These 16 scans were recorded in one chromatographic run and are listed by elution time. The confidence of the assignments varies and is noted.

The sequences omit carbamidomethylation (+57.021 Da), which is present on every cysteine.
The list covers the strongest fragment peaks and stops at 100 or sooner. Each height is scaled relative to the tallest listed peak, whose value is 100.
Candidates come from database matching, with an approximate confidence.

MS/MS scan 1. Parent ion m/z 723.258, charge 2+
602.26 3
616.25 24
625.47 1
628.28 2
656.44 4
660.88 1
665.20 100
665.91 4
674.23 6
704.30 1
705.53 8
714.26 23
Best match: EIS[Phospho]SS[Phospho]PTS[Phospho]KNR [0.10]; EIS[Phospho]S[Phospho]S[Phospho]PTSKNR [0.05]; EISS[Phospho]S[Phospho]PTS[Phospho]KNR [0.05]
Precursor neutral mass: 1444.501 Da
Identified fragments (top candidate):
  602.26 y9++
  714.26 precursor-H2O++

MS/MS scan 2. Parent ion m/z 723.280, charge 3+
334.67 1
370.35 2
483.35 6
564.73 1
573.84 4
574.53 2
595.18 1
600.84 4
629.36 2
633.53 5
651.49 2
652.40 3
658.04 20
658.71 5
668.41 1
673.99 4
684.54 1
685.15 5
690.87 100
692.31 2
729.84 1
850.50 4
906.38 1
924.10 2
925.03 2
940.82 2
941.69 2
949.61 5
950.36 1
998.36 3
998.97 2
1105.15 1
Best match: TAS[Phospho]EGS[Phospho]EAET[Phospho]PEAPKQPAK [0.80]
Precursor neutral mass: 2166.818 Da
Identified fragments:
  370.35 y7++
  483.35 y9++
  573.84 y10++
  595.18 b6-H3PO4
  633.53 y17-H3PO4+++
  673.99 y12++
  690.87 precursor-H3PO4+++
  949.61 y17-H3PO4++
  998.36 y17++

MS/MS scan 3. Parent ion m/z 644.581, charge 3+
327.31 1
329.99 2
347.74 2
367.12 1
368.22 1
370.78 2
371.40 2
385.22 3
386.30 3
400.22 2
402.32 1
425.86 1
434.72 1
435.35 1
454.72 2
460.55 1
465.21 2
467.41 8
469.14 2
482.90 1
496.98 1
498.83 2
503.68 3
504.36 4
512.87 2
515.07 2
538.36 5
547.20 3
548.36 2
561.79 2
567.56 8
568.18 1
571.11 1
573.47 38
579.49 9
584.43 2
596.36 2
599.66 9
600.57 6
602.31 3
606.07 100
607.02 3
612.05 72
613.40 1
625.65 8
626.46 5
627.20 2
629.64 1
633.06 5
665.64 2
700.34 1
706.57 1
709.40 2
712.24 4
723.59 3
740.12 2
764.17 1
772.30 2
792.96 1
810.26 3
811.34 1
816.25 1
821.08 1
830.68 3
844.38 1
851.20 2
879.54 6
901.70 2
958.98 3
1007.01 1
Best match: SSARLS[Phospho]QSS[Phospho]QDSS[Phospho]PVR [0.30]; SSARLSQS[Phospho]S[Phospho]QDSS[Phospho]PVR [0.15]; S[Phospho]SARLSQSS[Phospho]QDSS[Phospho]PVR [0.10]; SS[Phospho]ARLSQSS[Phospho]QDSS[Phospho]PVR [0.10]
Precursor neutral mass: 1930.721 Da
Identified fragments (top candidate):
  371.40 y3
  385.22 b4-NH3
  538.36 y4
  584.43 b6-H3PO4
  612.05 precursor-H3PO4+++
  625.65 y10++ or y5
  810.26 b7
  811.34 b7 isotope

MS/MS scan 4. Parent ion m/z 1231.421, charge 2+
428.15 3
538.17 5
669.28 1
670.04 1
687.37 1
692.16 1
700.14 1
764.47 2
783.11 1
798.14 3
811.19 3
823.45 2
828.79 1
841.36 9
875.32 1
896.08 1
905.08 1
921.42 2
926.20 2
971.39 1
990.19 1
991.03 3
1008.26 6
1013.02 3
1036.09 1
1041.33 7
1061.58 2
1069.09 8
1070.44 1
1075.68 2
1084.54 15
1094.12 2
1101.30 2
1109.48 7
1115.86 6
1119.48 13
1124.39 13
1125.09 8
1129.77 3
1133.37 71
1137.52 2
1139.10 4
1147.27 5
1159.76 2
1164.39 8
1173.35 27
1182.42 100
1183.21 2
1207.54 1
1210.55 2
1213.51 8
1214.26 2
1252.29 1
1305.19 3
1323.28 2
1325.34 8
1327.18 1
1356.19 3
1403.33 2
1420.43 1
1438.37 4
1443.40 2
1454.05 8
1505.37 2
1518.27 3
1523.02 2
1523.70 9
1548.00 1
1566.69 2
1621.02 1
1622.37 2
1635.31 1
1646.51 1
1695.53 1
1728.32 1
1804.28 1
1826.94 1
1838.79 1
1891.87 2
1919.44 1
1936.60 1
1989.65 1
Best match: S[Phospho]GS[Phospho]EDEMKDADES[Phospho]PGSGDAPLK [0.85]; S[Phospho]GS[Phospho]EDEMKDADESPGS[Phospho]GDAPLK [0.10]
PTMs: phosphorylation on S1, phosphorylation on S3 and phosphorylation on S13
Elemental formula: C88H143N24O50P3S
Share of listed intensity explained: 42%
Source protein: Calmegin (Clgn, P52194)
Precursor neutral mass: 2460.827 Da
Identified fragments (top candidate):
  428.15 y4
  538.17 b5-H3PO4
  798.14 b7-H3PO4
  823.45 y9-H2O
  841.36 y9
  926.20 b8-H3PO4
  1008.26 y10
  1041.33 b9-H3PO4
  1109.48 b21-H3PO4++
  1119.48 y20++
  1137.52 y11
  1139.10 b9
  1182.42 precursor-H3PO4++
  1323.28 y13
  1325.34 b11
  1356.19 b12-H3PO4
  1438.37 y14
  1454.05 b12
  1523.02 b13-H3PO4

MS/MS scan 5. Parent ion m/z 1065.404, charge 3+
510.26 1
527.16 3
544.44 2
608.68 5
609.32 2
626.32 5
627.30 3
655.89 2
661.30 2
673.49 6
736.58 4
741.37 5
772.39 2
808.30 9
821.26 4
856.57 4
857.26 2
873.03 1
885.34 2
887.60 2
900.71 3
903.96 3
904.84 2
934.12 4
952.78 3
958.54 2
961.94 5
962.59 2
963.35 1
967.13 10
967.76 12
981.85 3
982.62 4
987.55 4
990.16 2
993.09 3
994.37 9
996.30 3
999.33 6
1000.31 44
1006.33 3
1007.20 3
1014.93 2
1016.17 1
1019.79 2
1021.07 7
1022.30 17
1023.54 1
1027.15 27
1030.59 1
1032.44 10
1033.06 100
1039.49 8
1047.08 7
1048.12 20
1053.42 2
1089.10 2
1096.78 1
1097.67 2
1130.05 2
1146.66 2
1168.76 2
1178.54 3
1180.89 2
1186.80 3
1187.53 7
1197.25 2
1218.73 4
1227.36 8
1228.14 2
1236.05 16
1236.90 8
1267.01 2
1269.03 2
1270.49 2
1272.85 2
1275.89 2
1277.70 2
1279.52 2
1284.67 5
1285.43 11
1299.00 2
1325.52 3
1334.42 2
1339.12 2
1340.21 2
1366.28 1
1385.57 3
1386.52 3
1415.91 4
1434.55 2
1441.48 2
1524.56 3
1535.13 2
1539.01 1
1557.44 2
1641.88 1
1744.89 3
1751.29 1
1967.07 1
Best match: no confident match
Precursor neutral mass: 3193.190 Da

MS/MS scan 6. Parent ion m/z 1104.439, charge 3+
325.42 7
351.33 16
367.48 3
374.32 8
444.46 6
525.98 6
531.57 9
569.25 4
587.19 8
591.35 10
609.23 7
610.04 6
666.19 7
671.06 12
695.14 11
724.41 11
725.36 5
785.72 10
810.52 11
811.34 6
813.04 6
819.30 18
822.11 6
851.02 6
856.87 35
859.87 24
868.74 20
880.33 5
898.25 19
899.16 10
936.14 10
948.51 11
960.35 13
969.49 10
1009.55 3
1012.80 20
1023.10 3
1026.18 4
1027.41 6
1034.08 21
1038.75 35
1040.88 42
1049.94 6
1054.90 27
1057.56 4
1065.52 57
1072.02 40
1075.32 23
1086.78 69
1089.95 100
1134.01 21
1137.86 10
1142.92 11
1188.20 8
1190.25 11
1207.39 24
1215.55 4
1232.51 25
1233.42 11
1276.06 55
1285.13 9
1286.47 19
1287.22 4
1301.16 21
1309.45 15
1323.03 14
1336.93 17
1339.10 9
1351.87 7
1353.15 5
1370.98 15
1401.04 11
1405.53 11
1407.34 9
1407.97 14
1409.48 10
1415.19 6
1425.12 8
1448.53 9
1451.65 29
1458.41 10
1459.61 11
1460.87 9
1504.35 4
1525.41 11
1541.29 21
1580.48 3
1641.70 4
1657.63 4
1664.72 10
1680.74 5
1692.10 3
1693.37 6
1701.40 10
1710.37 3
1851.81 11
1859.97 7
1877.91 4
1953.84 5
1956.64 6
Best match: S[Phospho]PDLSNQNSDQANEEWETASESSDFASER at M+1 [0.85]; SPDLS[Phospho]NQNSDQANEEWETASESSDFASER at M+1 [0.10]
PTMs: phosphorylation on S1
Elemental formula: C130H193N38O62P
Share of listed intensity explained: 34%
Source protein: Protein PRRC2A (Prrc2a, Q7TSC1)
Precursor neutral mass: 3310.295 Da (M+1 peak)
Identified fragments (top candidate):
  609.23 y5
  666.19 a6
  724.41 y6 or b7-H3PO4
  822.11 b7
  856.87 y15-H2O++
  880.33 y8-H2O
  898.25 y8
  899.16 y8 isotope
  936.14 b8
  948.51 b16++
  1012.80 b17++
  1027.41 y9
  1049.94 b19-H3PO4++
  1086.78 y19++
  1089.95 b19-H2O++
  1142.92 b20++
  1188.20 y21++
  1207.39 b21++
  1285.13 b23-H2O++
  1286.47 y12
  1309.45 y23++ or a12
  1409.48 y25++
  1425.12 b25++
  1451.65 b13 or b26-H2O++
  1460.87 b26++
  1504.35 b27++
  1580.48 b14

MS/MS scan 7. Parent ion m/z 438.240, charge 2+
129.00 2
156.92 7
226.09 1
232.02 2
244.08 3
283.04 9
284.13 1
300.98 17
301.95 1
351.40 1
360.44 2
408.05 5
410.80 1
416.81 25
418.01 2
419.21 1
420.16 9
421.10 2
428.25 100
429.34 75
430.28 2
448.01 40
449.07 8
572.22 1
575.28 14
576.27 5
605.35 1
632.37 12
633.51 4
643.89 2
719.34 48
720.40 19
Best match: [Carbamyl]-ISGFPVGR [0.90]
PTMs: carbamylation on the N-terminus
Elemental formula: C39H62N12O11
Share of listed intensity explained: 70%
Source protein: L-lactate dehydrogenase C chain (Ldhc, P00342)
Precursor neutral mass: 874.465 Da
Identified fragments:
  156.92 b1
  232.02 y2
  244.08 b2
  283.04 b3-H2O
  300.98 b3
  420.16 a4
  428.25 y4
  448.01 b4
  449.07 b4 isotope
  575.28 y5
  576.27 y5 isotope
  632.37 y6
  633.51 y6 isotope
  719.34 y7
  720.40 y7 isotope

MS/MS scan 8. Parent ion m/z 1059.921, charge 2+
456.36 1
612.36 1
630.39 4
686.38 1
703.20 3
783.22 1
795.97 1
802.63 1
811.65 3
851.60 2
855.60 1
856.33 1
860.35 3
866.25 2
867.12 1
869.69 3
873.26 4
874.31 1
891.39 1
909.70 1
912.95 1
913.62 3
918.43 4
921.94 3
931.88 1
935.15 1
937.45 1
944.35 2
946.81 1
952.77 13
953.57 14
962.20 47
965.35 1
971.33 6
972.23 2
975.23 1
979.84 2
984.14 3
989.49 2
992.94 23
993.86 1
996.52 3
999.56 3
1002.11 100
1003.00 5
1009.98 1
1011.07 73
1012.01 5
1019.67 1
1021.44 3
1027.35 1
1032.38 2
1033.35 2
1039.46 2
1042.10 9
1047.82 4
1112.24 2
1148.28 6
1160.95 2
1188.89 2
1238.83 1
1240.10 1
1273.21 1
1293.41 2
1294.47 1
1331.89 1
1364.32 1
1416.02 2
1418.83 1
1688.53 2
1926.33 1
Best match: WPFSGKTS[Phospho]PSSS[Phospho]PASLS[Phospho]R [0.25]; WPFS[Phospho]GKTSPSSS[Phospho]PASLS[Phospho]R [0.05]; WPFSGKTS[Phospho]PSSS[Phospho]PAS[Phospho]LSR [0.05]
Precursor neutral mass: 2117.827 Da
Identified fragments (top candidate):
  703.20 b6
  860.35 y7-NH3
  866.25 y8-H3PO4
  867.12 y8-H3PO4 isotope
  873.26 b8-H3PO4
  874.31 b8-H3PO4 isotope
  953.57 y9-H3PO4 or b8-H2O
  971.33 b8
  972.23 b8 isotope
  1011.07 precursor-H3PO4++
  1148.28 y10
  1688.53 y15

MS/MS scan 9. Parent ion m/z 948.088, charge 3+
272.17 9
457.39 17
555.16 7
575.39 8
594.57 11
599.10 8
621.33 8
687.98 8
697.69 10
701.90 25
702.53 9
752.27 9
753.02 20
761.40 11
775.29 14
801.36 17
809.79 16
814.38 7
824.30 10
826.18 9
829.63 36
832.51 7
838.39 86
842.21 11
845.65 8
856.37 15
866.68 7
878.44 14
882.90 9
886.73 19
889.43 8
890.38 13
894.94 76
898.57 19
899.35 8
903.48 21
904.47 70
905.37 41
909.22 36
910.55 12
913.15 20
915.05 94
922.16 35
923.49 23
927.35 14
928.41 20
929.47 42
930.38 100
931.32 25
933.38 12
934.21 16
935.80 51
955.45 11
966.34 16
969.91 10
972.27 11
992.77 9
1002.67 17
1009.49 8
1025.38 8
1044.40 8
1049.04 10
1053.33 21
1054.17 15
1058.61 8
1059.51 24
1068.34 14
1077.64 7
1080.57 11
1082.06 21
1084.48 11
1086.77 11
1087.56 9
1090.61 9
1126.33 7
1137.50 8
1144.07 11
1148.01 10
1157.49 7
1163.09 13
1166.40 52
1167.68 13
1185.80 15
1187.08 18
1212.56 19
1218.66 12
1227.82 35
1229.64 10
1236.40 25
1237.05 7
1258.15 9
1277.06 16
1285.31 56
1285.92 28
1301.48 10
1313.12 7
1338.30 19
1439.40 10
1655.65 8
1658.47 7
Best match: LTLS[Phospho]GSDSVILGDTTNGANDEEDGQPR at M+1 [0.40]; LTLSGS[Phospho]DSVILGDTTNGANDEEDGQPR at M+1 [0.20]; LT[Phospho]LSGSDSVILGDTTNGANDEEDGQPR at M+1 [0.20]; LTLSGSDS[Phospho]VILGDTTNGANDEEDGQPR at M+1 [0.10]
Source protein: Serine incorporator 3 (Serinc3, Q9QZI9)
Precursor neutral mass: 2841.242 Da (M+1 peak)
Identified fragments (top candidate):
  272.17 y2
  555.16 y5-NH3
  701.90 y13++
  752.27 y14++
  809.79 y15++
  838.39 y16++
  856.37 b17++
  882.90 b18-H2O++
  894.94 y17++
  915.05 precursor-H3PO4+++
  922.16 b9-H2O
  927.35 y8-H2O
  955.45 b10-H3PO4
  1025.38 a10
  1044.40 y20++
  1053.33 b10
  1054.17 b10 isotope
  1059.51 y9
  1068.34 b11-H3PO4
  1126.33 b22-H2O++
  1144.07 b23-H3PO4++
  1166.40 b11
  1212.56 b24-H2O++
  1236.40 b25-H3PO4++
  1285.92 b25++
  1301.48 y12
  1439.40 b14
  1658.47 y16-NH3

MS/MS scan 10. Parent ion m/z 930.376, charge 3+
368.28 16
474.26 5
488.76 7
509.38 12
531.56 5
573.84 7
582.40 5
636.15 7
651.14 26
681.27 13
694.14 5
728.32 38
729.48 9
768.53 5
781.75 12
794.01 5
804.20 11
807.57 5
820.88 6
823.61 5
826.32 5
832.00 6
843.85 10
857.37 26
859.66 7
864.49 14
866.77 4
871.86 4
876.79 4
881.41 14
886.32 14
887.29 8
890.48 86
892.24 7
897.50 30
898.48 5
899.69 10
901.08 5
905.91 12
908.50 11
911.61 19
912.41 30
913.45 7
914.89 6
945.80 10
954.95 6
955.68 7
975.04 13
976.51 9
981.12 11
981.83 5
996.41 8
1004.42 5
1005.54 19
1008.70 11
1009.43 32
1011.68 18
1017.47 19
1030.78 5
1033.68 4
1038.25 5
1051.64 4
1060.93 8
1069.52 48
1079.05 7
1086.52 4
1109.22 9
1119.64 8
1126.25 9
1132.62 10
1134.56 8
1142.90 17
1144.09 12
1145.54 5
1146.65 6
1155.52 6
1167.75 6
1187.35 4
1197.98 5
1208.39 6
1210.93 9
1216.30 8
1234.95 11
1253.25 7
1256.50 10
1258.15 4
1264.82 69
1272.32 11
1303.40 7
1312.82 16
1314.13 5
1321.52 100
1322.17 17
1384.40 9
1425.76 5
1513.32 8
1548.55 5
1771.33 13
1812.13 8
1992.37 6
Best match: SLS[Phospho]PGEQTEDEMEEECEPEELLK at M+1 [0.95]; S[Phospho]LSPGEQTEDEMEEECEPEELLK at M+1 [0.05]
PTMs: phosphorylation on S3
Elemental formula: C110H175N26O52PS2
Share of listed intensity explained: 55%
Source protein: WD repeat-containing protein 62 (Wdr62, Q3U3T8)
Precursor neutral mass: 2788.106 Da (M+1 peak)
Identified fragments (top candidate):
  368.28 b3
  509.38 y8++
  573.84 y9++
  651.14 b6
  681.27 b7-H3PO4
  728.32 y6
  729.48 y6 isotope
  768.53 y12++
  857.37 y7
  881.41 y14-H2O++
  886.32 b15++
  890.48 y14++
  897.50 precursor-H3PO4+++
  945.80 y15-H2O++
  954.95 y15++
  981.83 b17-H3PO4++
  996.41 y16-H2O++
  1005.54 y16++
  1009.43 b9
  1017.47 y8
  1069.52 y17++
  1146.65 y9
  1155.52 b11-H3PO4
  1208.39 b20++
  1210.93 y20++
  1253.25 b11
  1264.82 b21++
  1272.32 b22-H3PO4++
  1321.52 b22++
  1384.40 b12
  1513.32 b13
  1771.33 b15

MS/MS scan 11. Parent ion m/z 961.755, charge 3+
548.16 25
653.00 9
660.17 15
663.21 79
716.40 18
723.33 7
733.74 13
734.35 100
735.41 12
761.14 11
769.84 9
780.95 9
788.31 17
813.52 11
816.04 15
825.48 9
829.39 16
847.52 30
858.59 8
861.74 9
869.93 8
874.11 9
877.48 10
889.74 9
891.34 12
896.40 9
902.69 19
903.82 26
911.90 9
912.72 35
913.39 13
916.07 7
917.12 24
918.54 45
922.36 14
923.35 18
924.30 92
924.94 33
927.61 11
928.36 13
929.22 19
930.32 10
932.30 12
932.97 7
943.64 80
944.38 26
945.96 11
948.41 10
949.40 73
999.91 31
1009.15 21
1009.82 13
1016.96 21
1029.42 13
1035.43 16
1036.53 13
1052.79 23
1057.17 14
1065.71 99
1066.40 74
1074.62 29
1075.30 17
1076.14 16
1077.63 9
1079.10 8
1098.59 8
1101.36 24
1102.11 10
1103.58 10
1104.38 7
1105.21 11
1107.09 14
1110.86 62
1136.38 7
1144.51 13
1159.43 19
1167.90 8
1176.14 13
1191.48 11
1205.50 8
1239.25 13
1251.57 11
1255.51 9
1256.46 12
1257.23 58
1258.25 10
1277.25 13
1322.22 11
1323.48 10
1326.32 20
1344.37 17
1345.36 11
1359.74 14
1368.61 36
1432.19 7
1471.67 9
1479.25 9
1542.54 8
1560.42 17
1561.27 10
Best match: LGSLNFS[Phospho]TEDLSSEADTSTIADSQDAK at M+1 [0.60]; LGS[Phospho]LNFSTEDLSSEADTSTIADSQDAK at M+1 [0.30]; LGSLNFST[Phospho]EDLSSEADTSTIADSQDAK at M+1 [0.10]
Source protein: Protein phosphatase Slingshot homolog 1 (Ssh1, Q76I79)
Precursor neutral mass: 2882.243 Da (M+1 peak)
Identified fragments (top candidate):
  548.16 y5
  663.21 y6
  734.35 y7
  735.41 y7 isotope
  769.84 y15++
  780.95 b14++
  813.52 y16++
  847.52 y8
  869.93 y17++
  874.11 b16++
  924.30 b17++
  927.61 y18++
  948.41 y9
  1029.42 b9
  1035.43 y10
  1036.53 y10 isotope
  1110.86 b21++
  1136.38 y11
  1144.51 b10
  1167.90 b22++
  1251.57 y12
  1256.46 y23++
  1344.37 b12
  1345.36 b12 isotope
  1368.61 b26++

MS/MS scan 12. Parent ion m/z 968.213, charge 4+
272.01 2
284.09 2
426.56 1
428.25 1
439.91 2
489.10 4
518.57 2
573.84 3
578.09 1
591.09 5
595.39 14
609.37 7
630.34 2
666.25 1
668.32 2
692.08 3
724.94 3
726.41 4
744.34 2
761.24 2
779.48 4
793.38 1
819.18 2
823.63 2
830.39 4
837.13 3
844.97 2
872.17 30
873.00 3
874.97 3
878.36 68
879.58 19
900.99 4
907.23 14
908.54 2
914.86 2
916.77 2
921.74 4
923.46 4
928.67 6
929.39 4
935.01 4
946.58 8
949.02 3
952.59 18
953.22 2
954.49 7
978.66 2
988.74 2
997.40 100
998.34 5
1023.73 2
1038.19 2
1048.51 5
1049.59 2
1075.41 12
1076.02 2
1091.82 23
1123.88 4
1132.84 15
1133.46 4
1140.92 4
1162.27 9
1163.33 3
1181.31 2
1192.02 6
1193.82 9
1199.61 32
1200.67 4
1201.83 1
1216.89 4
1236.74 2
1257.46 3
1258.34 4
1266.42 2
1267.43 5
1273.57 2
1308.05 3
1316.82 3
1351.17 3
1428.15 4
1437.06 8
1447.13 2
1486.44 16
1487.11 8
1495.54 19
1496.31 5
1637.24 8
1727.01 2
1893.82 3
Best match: ETGGTYPPS[Phospho]PPPHSSPTPAATVAAT[Phospho]VSTAVPGEPLLPR at M+2 [0.15]; ETGGTYPPS[Phospho]PPPHSS[Phospho]PTPAATVAATVSTAVPGEPLLPR at M+2 [0.15]; ETGGTYPPS[Phospho]PPPHSSPTPAAT[Phospho]VAATVSTAVPGEPLLPR at M+2 [0.15]; ETGGTYPPS[Phospho]PPPHSSPT[Phospho]PAATVAATVSTAVPGEPLLPR at M+2 [0.05]
Precursor neutral mass: 3868.823 Da (M+2 peak)
Identified fragments (top candidate):
  272.01 y2
  595.39 y5
  609.37 b6
  878.36 y8
  916.77 y19-H3PO4++
  1048.51 y10
  1049.59 y10 isotope
  1132.84 b23-NH3++ or y11-NH3
  1140.92 b23++
  1192.02 y24++
  1199.61 b36+++ or b37-H3PO4+++
  1236.74 y12
  1316.82 b26++
  1351.17 b27-H2O++
  1437.06 b29-H2O++
  1447.13 b30-H3PO4++
  1495.54 b31-H3PO4++ or b30++
  1637.24 b33++ or b34-H3PO4++

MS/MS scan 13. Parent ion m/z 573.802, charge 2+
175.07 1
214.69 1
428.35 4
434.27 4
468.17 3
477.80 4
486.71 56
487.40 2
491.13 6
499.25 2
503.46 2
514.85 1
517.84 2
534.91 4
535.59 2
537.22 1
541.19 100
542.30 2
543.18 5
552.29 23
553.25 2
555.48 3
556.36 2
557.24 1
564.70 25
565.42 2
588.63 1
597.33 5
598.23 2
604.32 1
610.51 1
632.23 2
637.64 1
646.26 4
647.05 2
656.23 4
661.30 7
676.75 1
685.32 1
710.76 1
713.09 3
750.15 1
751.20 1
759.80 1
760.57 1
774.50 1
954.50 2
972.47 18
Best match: [Carbamyl]-MPTLGLGTWK [0.90]
PTMs: carbamylation on the N-terminus
Elemental formula: C52H83N13O14S
Share of listed intensity explained: 42%
Source protein: Aldo-keto reductase family 1 member B1 (Akr1b1, P45376)
Precursor neutral mass: 1145.589 Da
Identified fragments:
  434.27 y3
  468.17 b4-H2O
  477.80 y9-H2O++
  486.71 y9++
  491.13 y4
  543.18 b5
  564.70 precursor-H2O++
  656.23 b6
  661.30 y6
  954.50 y9-H2O
  972.47 y9

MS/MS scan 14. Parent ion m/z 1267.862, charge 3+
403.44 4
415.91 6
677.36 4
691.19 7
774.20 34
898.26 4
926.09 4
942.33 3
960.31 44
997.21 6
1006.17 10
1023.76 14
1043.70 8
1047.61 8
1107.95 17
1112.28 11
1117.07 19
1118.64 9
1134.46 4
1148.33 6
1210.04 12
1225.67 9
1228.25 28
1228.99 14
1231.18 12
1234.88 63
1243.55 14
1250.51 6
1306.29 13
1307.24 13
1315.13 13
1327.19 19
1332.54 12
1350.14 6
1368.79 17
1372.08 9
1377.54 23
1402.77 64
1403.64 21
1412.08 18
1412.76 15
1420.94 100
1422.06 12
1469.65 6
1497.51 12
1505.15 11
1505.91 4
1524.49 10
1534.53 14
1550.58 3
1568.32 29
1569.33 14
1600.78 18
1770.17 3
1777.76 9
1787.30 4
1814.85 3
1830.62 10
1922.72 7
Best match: SQEDEEEISTS[Phospho]PGVSEFVSDAFDTCSLNQEDLR at M+1 [0.85]
PTMs: phosphorylation on S11
Elemental formula: C153H235N40O69PS
Share of listed intensity explained: 53%
Source protein: Synapse-associated protein 1 (Syap1, Q9D5V6)
Precursor neutral mass: 3800.564 Da (M+1 peak)
Identified fragments:
  774.20 y6
  926.09 y16-H2O++
  960.31 b8
  1107.95 b20-H2O++ or y19-H2O++
  1117.07 y19++ or b20++
  1134.46 y9
  1148.33 b10
  1225.67 b22++
  1234.88 precursor-H3PO4+++
  1243.55 y22++
  1315.13 b11
  1327.19 y23++
  1350.14 y11
  1368.79 y24-NH3++ or y24-H2O++
  1372.08 y25-H3PO4++
  1377.54 y24++
  1412.08 b12 or y25-H2O++
  1420.94 y25++
  1497.51 y12
  1505.15 b27-H2O++
  1568.32 b14 or y13

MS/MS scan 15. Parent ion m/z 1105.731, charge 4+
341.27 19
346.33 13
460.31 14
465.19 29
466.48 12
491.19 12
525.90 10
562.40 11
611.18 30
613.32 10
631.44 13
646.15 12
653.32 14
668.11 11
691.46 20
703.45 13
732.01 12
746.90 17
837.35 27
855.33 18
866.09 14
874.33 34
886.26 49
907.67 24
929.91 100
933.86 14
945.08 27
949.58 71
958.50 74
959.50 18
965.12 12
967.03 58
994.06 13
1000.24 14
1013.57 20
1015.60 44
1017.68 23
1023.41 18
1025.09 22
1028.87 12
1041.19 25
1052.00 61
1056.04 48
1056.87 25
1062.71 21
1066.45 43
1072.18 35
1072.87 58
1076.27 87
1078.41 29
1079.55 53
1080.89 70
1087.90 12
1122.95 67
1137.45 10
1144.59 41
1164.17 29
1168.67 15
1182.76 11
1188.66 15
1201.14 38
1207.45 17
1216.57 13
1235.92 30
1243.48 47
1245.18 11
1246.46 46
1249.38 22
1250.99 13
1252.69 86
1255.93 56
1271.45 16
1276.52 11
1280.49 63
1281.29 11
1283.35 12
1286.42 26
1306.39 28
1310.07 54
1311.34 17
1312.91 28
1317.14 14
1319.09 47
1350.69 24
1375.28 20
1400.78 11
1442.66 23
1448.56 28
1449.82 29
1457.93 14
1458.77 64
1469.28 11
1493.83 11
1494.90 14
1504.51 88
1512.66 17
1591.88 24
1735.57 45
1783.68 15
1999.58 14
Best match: TSEFPTPLFSGPLEPVACGSVISEGSPLTEQEES[Phospho]S[Phospho]PSHDR at M+2 [0.35]; TSEFPTPLFSGPLEPVACGSVISEGSPLTEQEESS[Phospho]PS[Phospho]HDR at M+2 [0.35]; TSEFPTPLFSGPLEPVACGSVISEGSPLTEQEES[Phospho]SPS[Phospho]HDR at M+2 [0.10]
Precursor neutral mass: 4418.895 Da (M+2 peak)
Identified fragments (top candidate):
  465.19 b4
  562.40 b5
  611.18 y5
  855.33 b8-H2O
  886.26 y14++ or b17++
  929.91 y15++
  945.08 y7
  958.50 y16++
  1015.60 y27+++
  1066.45 y18++
  1080.89 precursor-H3PO4++++
  1087.90 b21++
  1122.95 y19++
  1182.76 y32+++
  1280.49 b25++
  1286.42 y35+++
  1311.34 y24-H3PO4++

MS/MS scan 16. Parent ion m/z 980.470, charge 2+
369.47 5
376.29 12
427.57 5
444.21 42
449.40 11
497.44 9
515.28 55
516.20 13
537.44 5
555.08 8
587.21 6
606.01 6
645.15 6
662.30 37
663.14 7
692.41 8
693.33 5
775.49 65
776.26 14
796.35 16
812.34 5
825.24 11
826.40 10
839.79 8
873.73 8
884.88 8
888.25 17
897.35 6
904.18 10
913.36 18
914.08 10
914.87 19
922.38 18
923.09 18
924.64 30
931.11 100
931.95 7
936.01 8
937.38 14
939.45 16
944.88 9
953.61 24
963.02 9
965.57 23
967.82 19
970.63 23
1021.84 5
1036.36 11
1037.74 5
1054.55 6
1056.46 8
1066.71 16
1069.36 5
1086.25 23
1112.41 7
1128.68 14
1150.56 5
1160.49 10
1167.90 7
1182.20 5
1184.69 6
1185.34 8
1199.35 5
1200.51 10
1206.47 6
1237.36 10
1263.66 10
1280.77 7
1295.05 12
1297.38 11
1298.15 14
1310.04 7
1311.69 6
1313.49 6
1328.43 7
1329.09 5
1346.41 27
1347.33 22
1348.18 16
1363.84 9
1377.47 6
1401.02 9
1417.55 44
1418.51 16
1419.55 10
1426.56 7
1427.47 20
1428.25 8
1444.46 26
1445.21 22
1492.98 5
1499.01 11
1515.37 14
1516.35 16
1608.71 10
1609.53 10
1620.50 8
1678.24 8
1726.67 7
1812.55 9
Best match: S[Phospho]LADDNNLNFLFAPLSK at M+1 [0.99]
PTMs: phosphorylation on S1
Elemental formula: C85H132N21O30P
Share of listed intensity explained: 47%
Source protein: Cyclin-Y-like protein 1 (Ccnyl1, D3YUJ3)
Precursor neutral mass: 1958.925 Da (M+1 peak)
Identified fragments:
  444.21 y4
  515.28 y5
  516.20 y5 isotope
  645.15 y6-NH3
  662.30 y6
  663.14 y6 isotope
  775.49 y7
  825.24 b8-H3PO4
  839.79 y15++
  922.38 y8
  923.09 b8
  931.11 precursor-H3PO4++
  939.45 b9-H3PO4
  1036.36 y9
  1086.25 b10-H3PO4
  1199.35 b11-H3PO4
  1263.66 y11
  1297.38 b11
  1346.41 b12-H3PO4
  1347.33 b12-H3PO4 isotope
  1417.55 b13-H3PO4
  1418.51 b13-H3PO4 isotope
  1426.56 b12-H2O
  1427.47 b12-NH3
  1444.46 b12
  1515.37 b13
  1812.55 b16

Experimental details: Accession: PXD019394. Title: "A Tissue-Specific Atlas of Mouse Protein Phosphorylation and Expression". Species of origin: Mus musculus. Protease used: trypsin. Precursors were fragmented using CID; instrument: LTQ Orbitrap. MS2 resolution: low (0.5 m/z tolerance).